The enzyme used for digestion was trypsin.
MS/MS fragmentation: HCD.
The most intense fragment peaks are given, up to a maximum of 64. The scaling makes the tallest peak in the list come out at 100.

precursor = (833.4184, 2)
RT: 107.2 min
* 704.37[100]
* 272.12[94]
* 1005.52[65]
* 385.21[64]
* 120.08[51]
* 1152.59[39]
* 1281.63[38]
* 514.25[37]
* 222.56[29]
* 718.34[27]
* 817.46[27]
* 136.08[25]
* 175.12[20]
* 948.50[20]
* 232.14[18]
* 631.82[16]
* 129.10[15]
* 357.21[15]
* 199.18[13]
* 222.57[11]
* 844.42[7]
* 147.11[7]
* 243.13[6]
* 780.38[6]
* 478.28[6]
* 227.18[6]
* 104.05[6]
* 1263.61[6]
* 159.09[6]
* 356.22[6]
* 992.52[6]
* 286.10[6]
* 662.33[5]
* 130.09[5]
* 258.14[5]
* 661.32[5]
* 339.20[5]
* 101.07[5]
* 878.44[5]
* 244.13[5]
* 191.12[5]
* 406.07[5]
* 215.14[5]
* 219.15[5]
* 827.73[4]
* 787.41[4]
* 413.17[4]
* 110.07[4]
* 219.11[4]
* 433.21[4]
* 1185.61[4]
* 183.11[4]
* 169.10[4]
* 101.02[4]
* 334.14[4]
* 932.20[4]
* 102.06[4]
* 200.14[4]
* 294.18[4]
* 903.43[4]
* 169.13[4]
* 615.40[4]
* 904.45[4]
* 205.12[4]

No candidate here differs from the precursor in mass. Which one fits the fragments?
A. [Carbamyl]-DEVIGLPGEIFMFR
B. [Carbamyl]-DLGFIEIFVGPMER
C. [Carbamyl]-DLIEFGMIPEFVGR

C ([Carbamyl]-DLIEFGMIPEFVGR).

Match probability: 99%
Ions assigned: 704.37 (y6); 272.12 (b2); 1005.52 (y9); 385.21 (b3); 120.08 (F immonium); 1152.59 (y10); 1281.63 (y11); 514.25 (b4); 718.34 (b6); 817.46 (y7); 175.12 (y1); 948.50 (y8); 232.14 (y2); 357.21 (a3); 199.18 (internal LI-CO); 243.13 (internal IE); 478.28 (y4); 227.18 (internal LI); 104.05 (M immonium); 1263.61 (y11-H2O); 356.22 (internal LIE); 661.32 (b5); 244.13 (a2); 215.14 (internal IE-CO); 334.14 (internal EFG); 102.06 (E immonium)